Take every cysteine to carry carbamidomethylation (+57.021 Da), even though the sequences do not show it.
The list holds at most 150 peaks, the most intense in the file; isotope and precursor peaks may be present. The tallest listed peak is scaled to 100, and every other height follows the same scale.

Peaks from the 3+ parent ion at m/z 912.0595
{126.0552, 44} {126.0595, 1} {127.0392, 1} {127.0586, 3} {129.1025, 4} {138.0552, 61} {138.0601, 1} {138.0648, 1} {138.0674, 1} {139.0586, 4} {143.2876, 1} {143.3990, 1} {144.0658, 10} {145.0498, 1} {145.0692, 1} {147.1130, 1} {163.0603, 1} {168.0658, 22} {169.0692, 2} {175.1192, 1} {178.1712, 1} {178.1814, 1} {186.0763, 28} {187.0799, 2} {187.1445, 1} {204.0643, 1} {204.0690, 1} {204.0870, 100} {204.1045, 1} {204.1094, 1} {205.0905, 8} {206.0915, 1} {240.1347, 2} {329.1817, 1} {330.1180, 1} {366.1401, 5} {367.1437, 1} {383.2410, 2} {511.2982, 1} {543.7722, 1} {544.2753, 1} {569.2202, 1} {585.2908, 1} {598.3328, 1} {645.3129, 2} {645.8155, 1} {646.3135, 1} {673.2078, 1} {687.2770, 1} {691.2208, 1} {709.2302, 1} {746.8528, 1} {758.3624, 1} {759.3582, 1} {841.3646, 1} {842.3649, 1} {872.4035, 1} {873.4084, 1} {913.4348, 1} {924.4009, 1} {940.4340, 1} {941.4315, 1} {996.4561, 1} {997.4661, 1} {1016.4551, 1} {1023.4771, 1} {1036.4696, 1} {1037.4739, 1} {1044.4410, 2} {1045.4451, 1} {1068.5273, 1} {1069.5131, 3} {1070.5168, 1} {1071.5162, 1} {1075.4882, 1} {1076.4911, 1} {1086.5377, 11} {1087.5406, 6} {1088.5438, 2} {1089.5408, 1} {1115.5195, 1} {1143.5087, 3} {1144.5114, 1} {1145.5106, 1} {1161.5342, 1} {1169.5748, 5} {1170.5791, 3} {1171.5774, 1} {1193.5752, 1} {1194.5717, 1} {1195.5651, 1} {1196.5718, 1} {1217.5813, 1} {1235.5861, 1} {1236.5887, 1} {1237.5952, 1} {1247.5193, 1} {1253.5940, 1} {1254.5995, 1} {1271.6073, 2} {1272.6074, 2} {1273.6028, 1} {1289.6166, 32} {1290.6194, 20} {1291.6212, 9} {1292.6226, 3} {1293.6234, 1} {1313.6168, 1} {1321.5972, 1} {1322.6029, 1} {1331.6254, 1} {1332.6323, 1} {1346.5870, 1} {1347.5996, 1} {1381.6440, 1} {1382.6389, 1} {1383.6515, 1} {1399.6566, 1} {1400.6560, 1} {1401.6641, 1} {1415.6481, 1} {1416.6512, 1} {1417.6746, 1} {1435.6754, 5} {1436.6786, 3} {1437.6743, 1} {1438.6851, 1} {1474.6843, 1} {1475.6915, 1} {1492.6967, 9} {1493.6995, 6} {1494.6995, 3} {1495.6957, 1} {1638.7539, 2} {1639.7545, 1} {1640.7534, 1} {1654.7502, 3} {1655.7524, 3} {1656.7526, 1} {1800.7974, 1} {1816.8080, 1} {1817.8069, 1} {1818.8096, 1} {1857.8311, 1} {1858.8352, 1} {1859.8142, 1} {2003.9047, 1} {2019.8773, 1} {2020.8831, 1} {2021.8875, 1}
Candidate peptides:
* TLN(HexNAc5Hex3Fuc1)CSGAHVK: 0.90
Modifications: an N-glycan of composition HexNAc5Hex3Fuc1 on N3 | Calculated mass: 2733.1420 Da | Cleavages seen: 4 of 9 | Residues whose order the peaks leave open: T1-N3, C4-A7
Peak annotations: 129.1025 y1-H2O, 138.0552 ox HexNAc fragment, 144.0658 ox HexNAc fragment, 145.0692 ox HexNAc fragment isotope, 168.0658 ox HexNAc-2H2O, 169.0692 ox HexNAc-2H2O isotope, 186.0763 ox HexNAc-H2O, 187.0799 ox HexNAc-H2O isotope, 204.0870 ox HexNAc, 205.0905 ox HexNAc isotope, 206.0915 ox HexNAc 2nd isotope, 366.1401 ox HexHexNAc, 367.1437 ox HexHexNAc isotope, 383.2410 y3, 645.3129 Y1 2+, 645.8155 Y1 2+ isotope, 646.3135 Y1 2+ 2nd isotope, 758.3624 y7, 841.3646 b8, 842.3649 b8 isotope, 940.4340 b9, 941.4315 b9 isotope, 1086.5377 Y0, 1087.5406 Y0 isotope, 1088.5438 Y0 2nd isotope, 1089.5408 Y0 3rd isotope, 1289.6166 Y1, 1290.6194 Y1 isotope, 1291.6212 Y1 2nd isotope, 1292.6226 Y1 3rd isotope, 1435.6754 Y1+Fuc, 1436.6786 Y1+Fuc isotope, 1437.6743 Y1+Fuc 2nd isotope, 1438.6851 Y1+Fuc 3rd isotope, 1492.6967 Y2, 1493.6995 Y2 isotope, 1494.6995 Y2 2nd isotope, 1495.6957 Y2 3rd isotope, 1638.7539 Y2+Fuc, 1639.7545 Y2+Fuc isotope, 1640.7534 Y2+Fuc 2nd isotope, 1654.7502 Y3, 1655.7524 Y3 isotope, 1656.7526 Y3 2nd isotope, 1816.8080 Y4, 1817.8069 Y4 isotope, 1818.8096 Y4 2nd isotope

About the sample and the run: Recorded for this sample: organism: Mus musculus; material: brain; treatment: untreated; extract: MAX glycopeptide enrichment. Digested with trypsin. Acquisition details: instrument Orbitrap Fusion Lumos, fragmentation HCD.